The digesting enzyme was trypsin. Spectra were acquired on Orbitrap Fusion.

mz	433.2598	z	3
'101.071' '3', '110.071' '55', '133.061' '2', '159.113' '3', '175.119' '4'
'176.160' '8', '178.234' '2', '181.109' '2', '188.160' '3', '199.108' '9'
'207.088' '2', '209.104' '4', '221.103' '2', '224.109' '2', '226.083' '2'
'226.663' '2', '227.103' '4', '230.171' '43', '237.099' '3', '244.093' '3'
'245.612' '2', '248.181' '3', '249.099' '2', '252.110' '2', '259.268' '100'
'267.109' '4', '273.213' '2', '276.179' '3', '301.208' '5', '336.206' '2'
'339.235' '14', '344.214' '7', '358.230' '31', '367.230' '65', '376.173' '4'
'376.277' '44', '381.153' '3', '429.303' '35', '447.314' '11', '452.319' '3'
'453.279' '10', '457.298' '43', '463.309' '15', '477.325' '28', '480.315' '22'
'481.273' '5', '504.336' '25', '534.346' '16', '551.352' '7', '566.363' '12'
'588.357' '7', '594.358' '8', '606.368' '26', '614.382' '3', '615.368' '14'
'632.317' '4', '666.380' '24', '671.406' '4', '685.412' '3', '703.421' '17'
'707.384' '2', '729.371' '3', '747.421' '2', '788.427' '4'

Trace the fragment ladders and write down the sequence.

Precursor at m/z 433.2598 and 3+, hence neutral mass 1296.758 Da.

y fragments, read from the C-terminus, starting with one water and one proton (19.018):
y1 376.277: +357.259 = K(+229.16)
y2 447.314: +71.037 = A
y3 504.336: +57.022 = G
y5 747.421: +243.085 = perhaps D + Q, or E + N, or G + W (order unknown)
From the last y ion to the whole peptide (MH+): 550.34 = an unassigned stretch

b series, read from the N-terminus, beginning at a proton (1.007):
b1 367.230: +366.223 = H with the terminal +229.16
b2 480.315: +113.085 = L/I
b3 551.352: +71.037 = A
b4 666.380: +115.028 = D

Joining the ladders at b 666.380 and y 504.336: 128.06 = Q

Result: [TMT6plex]-HLADQGAK[TMT6plex], 1296.756 Da (calculated). The steps do not tell L from I, so the letters chosen there are not shown by the ladders.

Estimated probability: 0.99
Identified fragments: 101.071 Q immonium | 110.071 H immonium | 230.171 cleaved tag | 276.179 b3^2+ | 339.235 a1 | 367.230 b1 | 376.277 y1 | 429.303 y2-H2O | 447.314 y2 | 452.319 a2 | 480.315 b2 | 504.336 y3 | 551.352 b3 | 614.382 y4-H2O | 615.368 y4-NH3 | 666.380 b4 | 747.421 y5